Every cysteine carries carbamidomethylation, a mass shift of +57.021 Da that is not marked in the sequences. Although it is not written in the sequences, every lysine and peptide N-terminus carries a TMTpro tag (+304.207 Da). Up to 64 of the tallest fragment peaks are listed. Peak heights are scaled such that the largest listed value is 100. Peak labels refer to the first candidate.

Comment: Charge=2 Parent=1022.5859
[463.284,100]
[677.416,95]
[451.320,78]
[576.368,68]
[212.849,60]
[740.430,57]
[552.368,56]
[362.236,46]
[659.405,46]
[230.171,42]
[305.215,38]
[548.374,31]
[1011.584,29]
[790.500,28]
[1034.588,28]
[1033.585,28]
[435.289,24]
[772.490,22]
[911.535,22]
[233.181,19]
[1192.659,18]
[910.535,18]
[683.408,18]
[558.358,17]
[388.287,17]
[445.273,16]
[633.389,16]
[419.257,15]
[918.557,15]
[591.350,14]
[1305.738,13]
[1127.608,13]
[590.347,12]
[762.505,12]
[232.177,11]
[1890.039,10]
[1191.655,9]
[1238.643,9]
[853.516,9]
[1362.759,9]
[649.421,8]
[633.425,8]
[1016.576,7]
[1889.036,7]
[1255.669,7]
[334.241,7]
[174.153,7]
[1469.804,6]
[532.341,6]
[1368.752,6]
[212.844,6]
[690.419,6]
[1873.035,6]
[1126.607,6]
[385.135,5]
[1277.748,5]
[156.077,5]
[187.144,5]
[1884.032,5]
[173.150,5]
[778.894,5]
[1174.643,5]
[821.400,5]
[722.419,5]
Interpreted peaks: 305.215 tag ion, 334.241 a1, 362.236 b1, 435.289 a2, 445.273 b2-H2O, 451.320 y1, 463.284 b2, 548.374 a3, 552.368 y2, 558.358 b3-H2O, 576.368 b3, 649.421 a4, 659.405 b4-H2O, 677.416 b4, 683.408 y3, 722.419 y4-H2O, 740.430 y4, 762.505 a5, 772.490 b5-H2O, 790.500 b5, 853.516 y5, 910.535 y6, 918.557 b6, 1011.584 y7, 1033.585 b7, 1034.588 b7+i, 1126.607 y8, 1191.655 b9
Best hit: GTITIQDTGIGMTK - 0.99
PTMs: only the fixed ones | Molecular formula: C76[13C]14H156N18[15N]4O28S | Backbone bonds with an ion: 13 of 13 | From protein: Heat shock protein 75 kDa, mitochondrial (Trap1, Q5XHZ0) | Protein positions: 154-167 | Species: Rattus norvegicus | Measured neutral mass: 2043.157 Da | Order not fixed by the main ion series: none

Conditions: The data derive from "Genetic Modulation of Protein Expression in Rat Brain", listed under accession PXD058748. The specimen is from Rattus norvegicus. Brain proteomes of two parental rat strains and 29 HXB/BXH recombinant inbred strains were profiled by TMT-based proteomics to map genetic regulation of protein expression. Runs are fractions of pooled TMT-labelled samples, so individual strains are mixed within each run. The sample: material: whole brain. Peptides were produced with trypsin as the protease. Instrument: Orbitrap Fusion, HCD.